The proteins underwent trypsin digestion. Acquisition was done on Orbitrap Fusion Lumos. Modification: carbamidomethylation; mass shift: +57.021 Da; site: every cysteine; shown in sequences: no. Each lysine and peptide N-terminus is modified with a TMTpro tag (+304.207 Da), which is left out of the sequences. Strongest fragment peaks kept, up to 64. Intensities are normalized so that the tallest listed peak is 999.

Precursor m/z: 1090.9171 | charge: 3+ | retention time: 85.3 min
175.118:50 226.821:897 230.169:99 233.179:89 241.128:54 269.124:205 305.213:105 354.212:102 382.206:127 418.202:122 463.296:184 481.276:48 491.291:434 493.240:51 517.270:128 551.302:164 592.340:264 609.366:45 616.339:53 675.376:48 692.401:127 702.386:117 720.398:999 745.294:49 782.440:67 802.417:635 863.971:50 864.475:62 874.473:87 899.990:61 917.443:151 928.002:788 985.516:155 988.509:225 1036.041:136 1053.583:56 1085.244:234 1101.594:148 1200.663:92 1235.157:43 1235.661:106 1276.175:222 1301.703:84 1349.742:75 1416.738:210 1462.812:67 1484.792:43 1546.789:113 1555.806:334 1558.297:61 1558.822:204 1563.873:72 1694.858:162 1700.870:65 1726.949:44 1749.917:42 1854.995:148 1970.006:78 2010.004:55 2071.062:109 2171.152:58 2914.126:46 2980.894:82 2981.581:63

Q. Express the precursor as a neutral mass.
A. Applying (m/z − 1.00728) × 3 yields 3269.729 Da.

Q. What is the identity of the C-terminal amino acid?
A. Arginine (R).

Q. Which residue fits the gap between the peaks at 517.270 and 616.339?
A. A residue mass of 99.068, that of valine (V), matches the observed gap of 99.069.

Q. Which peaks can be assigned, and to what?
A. [(720.398, "b3"), (928.002, "y13 2+"), (802.417, "y6"), (491.291, "b1"), (592.340, "b2"), (1085.244, "p-NH3 3+"), (988.509, "b6"), (1276.175, "y20 2+"), (1416.738, "b10"), (269.124, "internal-PGN"), (463.296, "a1"), (985.516, "y14 2+"), (917.443, "y7"), (1854.995, "y13"), (1101.594, "b7"), (1036.041, "y15 2+"), (517.270, "y4"), (382.206, "internal-PGNI"), (692.401, "a3"), (418.202, "y3"), (702.386, "b3-H2O"), (2071.062, "y15"), (1235.661, "b17 2+ M+1"), (305.213, "tag ion"), (1200.663, "b8"), (874.473, "b5"), (1301.703, "b9"), (1970.006, "y14"), (1349.742, "y8"), (1563.873, "y10"), (782.440, "y10 2+"), (1462.812, "y9"), (864.475, "y11 2+ M+1"), (616.339, "y5"), (175.118, "y1"), (863.971, "y11 2+"), (675.376, "y8 2+"), (481.276, "internal-PGNIV"), (1726.949, "y11"), (1235.157, "b17 2+")]

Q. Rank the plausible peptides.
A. WTQPGNIVTN(+0.98)GAYTLKDWVVNER, probability 0.99